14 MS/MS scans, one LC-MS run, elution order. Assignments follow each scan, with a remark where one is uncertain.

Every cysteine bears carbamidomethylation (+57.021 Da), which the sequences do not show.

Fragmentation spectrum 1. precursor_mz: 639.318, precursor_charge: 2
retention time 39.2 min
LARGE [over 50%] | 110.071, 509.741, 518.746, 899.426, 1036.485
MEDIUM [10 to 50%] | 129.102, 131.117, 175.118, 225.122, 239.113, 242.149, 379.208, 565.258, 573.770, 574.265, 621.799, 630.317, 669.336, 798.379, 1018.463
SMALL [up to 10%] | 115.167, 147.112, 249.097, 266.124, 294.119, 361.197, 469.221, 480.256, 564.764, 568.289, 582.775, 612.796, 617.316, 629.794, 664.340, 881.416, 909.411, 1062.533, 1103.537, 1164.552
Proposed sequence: IQHTETVMYR
Conf.: 99%
Neutral mass: 1276.621 Da
Ion assignments: 175.12 y1, 469.22 y3, 568.29 y4, 669.34 y5, 798.38 y6, 899.43 y7, 1036.49 y8, 518.75 y8++, 1164.55 y9, 582.78 y9++, 242.15 b2, 379.21 b3, 480.26 b4, 881.42 y7-H2O, 509.74 y8-H2O++, 573.77 y9-H2O++, 574.27 y9-NH3++, 225.12 b2-NH3, 361.20 b3-H2O, 630.32 precursor-H2O++, 239.11 internal HT, 266.12 internal QH, 110.07 immonium H

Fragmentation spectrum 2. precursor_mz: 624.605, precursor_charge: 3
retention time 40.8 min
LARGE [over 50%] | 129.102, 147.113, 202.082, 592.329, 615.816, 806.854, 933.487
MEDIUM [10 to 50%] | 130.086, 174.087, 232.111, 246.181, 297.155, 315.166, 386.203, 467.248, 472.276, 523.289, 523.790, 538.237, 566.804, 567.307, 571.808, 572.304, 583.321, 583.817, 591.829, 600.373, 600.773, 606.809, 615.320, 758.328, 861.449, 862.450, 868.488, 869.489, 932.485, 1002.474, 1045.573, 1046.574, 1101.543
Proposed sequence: CVPAEDSESNYGTMRR
Conf.: 60%
Neutral mass: 1870.793 Da
Ion assignments: 600.77 y10++, 758.33 y13++, 806.85 y14++, 538.24 y14+++, 232.11 a2
Apparently also in the isolation window: NSLANM(ox)KPEVK/2 at m/z 623.83, with 147.11 y1, 202.08 b2, 246.18 y2, 315.17 b3, 386.20 b4, 472.28 y4, 600.37 y5, 861.45 y7, 932.49 y8, 1045.57 y9

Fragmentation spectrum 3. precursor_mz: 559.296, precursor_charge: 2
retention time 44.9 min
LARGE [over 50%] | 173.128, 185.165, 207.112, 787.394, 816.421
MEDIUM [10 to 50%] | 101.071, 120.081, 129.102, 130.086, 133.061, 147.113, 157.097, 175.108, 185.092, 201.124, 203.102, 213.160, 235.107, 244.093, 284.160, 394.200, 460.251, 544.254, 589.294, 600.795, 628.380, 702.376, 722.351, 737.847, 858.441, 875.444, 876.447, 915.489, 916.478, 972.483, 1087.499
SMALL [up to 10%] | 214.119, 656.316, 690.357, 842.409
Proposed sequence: TTVNLESTPR
Conf.: 99%
Neutral mass: 1116.577 Da
Ion assignments: 460.25 y4, 589.29 y5, 702.38 y6, 816.42 y7, 915.49 y8, 203.10 b2, 185.09 b2-H2O, 284.16 b3-H2O, 175.11 a2

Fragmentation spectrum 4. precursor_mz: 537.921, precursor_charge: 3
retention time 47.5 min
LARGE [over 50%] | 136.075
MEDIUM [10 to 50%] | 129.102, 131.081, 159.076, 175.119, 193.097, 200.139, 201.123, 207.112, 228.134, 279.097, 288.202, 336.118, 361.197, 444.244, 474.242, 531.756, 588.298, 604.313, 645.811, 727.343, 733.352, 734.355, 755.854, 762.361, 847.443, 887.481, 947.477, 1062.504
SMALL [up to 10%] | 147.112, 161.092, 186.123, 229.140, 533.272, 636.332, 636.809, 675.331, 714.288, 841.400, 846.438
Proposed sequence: TGYDLEGKSEDEIR
Conf.: 99%
Neutral mass: 1610.741 Da
Ion assignments: 175.12 y1, 288.20 y2, 1062.50 y9, 531.76 y9++, 588.30 y10++, 645.81 y11++, 727.34 y12++, 755.85 y13++, 159.08 b2, 636.81 y11-H2O++, 131.08 a2, 186.12 internal GK, 279.10 internal YD, 336.12 internal GYD, 136.08 immonium Y

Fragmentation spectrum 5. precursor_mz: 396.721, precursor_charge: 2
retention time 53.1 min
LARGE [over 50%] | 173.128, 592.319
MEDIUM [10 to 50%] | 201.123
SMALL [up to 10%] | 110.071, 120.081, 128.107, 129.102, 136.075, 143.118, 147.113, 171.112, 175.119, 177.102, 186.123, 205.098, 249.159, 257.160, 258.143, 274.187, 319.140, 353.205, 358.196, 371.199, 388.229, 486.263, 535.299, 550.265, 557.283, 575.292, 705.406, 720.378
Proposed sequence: SLGFNVR
Conf.: 99%
Neutral mass: 791.427 Da
Ion assignments: 175.12 y1, 274.19 y2, 388.23 y3, 535.30 y4, 592.32 y5, 705.41 y6, 353.21 y6++, 201.12 b2, 258.14 b3, 257.16 y2-NH3, 371.20 y3-NH3, 575.29 y5-NH3, 173.13 a2, 143.12 internal LG-CO, 171.11 internal LG, 177.10 internal GF-CO, 205.10 internal GF, 319.14 internal GFN, 120.08 immonium F

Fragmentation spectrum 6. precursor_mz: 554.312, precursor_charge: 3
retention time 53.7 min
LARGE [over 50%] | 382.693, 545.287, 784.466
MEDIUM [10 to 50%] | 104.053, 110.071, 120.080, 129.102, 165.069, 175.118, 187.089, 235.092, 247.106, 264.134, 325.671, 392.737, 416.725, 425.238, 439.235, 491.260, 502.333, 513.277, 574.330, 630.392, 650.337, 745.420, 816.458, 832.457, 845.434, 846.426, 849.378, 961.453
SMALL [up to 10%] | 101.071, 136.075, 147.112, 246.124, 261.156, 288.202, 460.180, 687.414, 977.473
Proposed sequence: RGAIDHNIPLITNAR
Conf.: 99%
Neutral mass: 1659.914 Da
Ion assignments: 175.12 y1, 574.33 y5, 687.41 y6, 784.47 y7, 392.74 y7++, 513.28 b5, 650.34 b6, 325.67 b6++, 382.69 b7++, 439.24 b8++, 110.07 immonium H

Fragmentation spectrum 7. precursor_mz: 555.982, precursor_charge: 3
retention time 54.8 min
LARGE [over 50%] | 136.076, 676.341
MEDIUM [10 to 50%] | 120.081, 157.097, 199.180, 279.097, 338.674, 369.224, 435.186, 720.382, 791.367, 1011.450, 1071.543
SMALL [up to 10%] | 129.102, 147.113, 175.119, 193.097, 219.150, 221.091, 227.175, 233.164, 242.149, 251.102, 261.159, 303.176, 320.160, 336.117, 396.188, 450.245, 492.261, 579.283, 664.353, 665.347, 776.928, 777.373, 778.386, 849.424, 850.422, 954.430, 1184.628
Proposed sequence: IISNSLLTRPSDPPR
Conf.: 90%
Neutral mass: 1664.924 Da
Ion assignments: 175.12 y1, 369.22 y3, 720.38 y13++, 776.93 y14++, 227.18 b2, 199.18 a2

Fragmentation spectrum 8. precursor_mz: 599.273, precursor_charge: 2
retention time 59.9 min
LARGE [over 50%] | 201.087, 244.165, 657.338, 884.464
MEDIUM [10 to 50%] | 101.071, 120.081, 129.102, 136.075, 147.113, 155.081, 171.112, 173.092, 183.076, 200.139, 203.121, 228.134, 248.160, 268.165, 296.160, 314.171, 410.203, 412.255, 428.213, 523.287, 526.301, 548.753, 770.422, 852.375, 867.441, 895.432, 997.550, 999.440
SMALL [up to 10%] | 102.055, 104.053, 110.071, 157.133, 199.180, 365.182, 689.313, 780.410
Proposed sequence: TPFYYYDTK
Conf.: 90%
Neutral mass: 1196.531 Da
Ion assignments: 147.11 y1, 248.16 y2, 689.31 y5, 852.38 y6, 999.44 y7, 548.75 y8++, 129.10 y1-H2O, 171.11 a2, 120.08 immonium F, 136.08 immonium Y
Apparently also in the isolation window: EAINIMNPAPK/2 at m/z 599.32, with 201.09 b2, 244.17 y2, 314.17 b3, 412.26 y4, 428.21 b4, 526.30 y5, 657.34 y6, 770.42 y7, 884.46 y8, 997.55 y9

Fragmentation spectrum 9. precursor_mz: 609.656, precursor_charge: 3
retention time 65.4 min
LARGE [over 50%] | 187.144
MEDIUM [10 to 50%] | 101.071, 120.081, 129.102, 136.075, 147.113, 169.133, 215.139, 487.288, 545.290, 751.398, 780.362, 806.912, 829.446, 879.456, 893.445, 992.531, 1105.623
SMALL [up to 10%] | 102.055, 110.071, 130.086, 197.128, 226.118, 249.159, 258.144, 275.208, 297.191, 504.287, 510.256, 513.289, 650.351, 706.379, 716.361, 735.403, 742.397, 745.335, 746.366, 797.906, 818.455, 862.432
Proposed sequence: TIEGASYLLQTYPDKK
Conf.: 99%
Neutral mass: 1825.946 Da
Ion assignments: 147.11 y1, 275.21 y2, 487.29 y4, 650.35 y5, 751.40 y6, 879.46 y7, 992.53 y8, 1105.62 y9, 742.40 y13++, 806.91 y14++, 215.14 b2, 129.10 y1-H2O, 130.09 y1-NH3, 862.43 y7-NH3, 797.91 y14-H2O++, 197.13 b2-H2O, 187.14 a2, 101.07 immonium Q, 102.06 immonium E, 136.08 immonium Y

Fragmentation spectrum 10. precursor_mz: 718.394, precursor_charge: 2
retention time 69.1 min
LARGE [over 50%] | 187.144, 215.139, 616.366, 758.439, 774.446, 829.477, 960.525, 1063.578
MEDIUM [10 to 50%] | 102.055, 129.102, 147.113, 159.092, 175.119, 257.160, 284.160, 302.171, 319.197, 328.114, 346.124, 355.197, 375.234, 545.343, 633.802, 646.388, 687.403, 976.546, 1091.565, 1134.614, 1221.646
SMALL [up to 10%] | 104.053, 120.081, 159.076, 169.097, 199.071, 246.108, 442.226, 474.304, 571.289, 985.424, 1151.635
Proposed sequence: TLSASFAAAPSITAK
Conf.: 99%
Neutral mass: 1434.773 Da
Ion assignments: 147.11 y1, 319.20 y3, 616.37 y6, 687.40 y7, 758.44 y8, 829.48 y9, 976.55 y10, 1063.58 y11, 1134.61 y12, 1221.65 y13, 215.14 b2, 302.17 b3, 129.10 y1-H2O, 284.16 b3-H2O, 355.20 b4-H2O, 442.23 b5-H2O, 187.14 a2, 159.08 internal SA, 169.10 internal AP, 246.11 internal SAS, 120.08 immonium F
Apparently also in the isolation window: ESEMWQTAVTVR/2 at m/z 718.85, with 175.12 y1, 346.12 b3, 375.23 y3, 474.30 y4, 545.34 y5, 646.39 y6, 774.45 y7, 960.53 y8, 1091.57 y9

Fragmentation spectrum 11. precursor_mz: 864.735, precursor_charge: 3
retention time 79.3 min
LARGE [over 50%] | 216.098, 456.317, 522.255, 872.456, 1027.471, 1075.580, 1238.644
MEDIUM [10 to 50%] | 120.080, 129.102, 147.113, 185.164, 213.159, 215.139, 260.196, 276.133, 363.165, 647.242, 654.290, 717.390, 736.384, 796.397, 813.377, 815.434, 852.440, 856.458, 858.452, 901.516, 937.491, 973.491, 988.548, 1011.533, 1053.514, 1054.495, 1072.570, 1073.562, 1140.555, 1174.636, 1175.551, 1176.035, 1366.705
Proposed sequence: ELDECSERPGEFASIGGDLQNLR
Conf.: 90%
Neutral mass: 2591.183 Da
Ion assignments: 815.43 y7, 872.46 y8, 1072.57 y10, 973.49 y18++, 1053.51 y19++, 1175.55 y21++, 647.24 b5, 856.46 y16-H2O++, 215.14 a2, 120.08 immonium F
Apparently also in the isolation window: SQFQYSSAM(ox)QVPVLK/2 at m/z 864.93, with 147.11 y1, 216.10 b2, 260.20 y2, 363.17 b3, 456.32 y4, 654.29 b5, 901.52 y8, 988.55 y9, 1075.58 y10, 1238.64 y11, 1366.71 y12

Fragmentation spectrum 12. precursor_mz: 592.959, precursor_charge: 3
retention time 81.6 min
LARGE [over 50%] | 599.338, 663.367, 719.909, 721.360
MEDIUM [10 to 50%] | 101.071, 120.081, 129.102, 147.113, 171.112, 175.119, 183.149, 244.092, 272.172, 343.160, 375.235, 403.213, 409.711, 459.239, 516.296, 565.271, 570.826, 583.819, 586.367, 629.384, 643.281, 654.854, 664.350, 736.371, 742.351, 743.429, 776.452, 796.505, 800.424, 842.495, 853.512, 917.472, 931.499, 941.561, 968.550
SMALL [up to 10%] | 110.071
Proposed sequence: (pyro)-QRPYDVIADPTMYPK
Conf.: 90%
Neutral mass: 1775.855 Da
Ion assignments: 147.11 y1, 736.37 y6, 643.28 b5, 742.35 b6, 129.10 y1-H2O, 101.07 immonium Q
Apparently also in the isolation window: LGHADAVGPILQGIARPVNDLSR/4 at m/z 593.08, with 171.11 b2, 175.12 y1, 375.24 y3, 565.27 b6, 721.36 b8, 800.42 y7, 931.50 b10

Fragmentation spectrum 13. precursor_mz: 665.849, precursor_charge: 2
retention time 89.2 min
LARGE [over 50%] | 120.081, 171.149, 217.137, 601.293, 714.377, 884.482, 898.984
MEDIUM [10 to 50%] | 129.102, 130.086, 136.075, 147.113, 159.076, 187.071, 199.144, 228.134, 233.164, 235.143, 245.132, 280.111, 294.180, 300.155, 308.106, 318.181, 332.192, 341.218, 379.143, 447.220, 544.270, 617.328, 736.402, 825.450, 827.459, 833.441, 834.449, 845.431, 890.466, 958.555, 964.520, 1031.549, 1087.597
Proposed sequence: GELFGIIGPDGAGK
Conf.: 70%
Alternatives: GEIFGLIGPDGAGK, 10%; GELFGLIGPDGAGK, 10%
Leucine and isoleucine cannot be told apart here.
Neutral mass: 1329.683 Da
Ion assignments (first sequence): 147.11 y1, 332.19 y4, 544.27 y6, 601.29 y7, 714.38 y8, 827.46 y9, 1031.55 y11, 187.07 b2, 300.16 b3, 447.22 b4, 617.33 b6, 884.48 b9, 129.10 y1-H2O, 130.09 y1-NH3, 159.08 a2, 318.18 internal LFG, 341.22 internal GIIG, 120.08 immonium F

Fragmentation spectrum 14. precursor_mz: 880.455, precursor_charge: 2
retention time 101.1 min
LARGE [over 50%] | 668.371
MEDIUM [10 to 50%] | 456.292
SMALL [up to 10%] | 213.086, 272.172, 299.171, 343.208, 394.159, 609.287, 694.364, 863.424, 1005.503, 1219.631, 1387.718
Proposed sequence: VGDTPATIDWLLTDSR
Conf.: 60%
Neutral mass: 1758.895 Da
Ion assignments: 1005.50 y8, 1219.63 y10, 1387.72 y12, 694.36 y12++

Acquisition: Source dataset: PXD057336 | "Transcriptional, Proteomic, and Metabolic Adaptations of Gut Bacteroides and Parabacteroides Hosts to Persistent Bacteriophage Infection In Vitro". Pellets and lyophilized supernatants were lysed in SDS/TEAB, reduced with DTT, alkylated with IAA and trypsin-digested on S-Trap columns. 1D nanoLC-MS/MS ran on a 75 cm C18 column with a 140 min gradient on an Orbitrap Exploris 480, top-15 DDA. Digestion enzyme: trypsin. Setup: Orbitrap Exploris 480, HCD.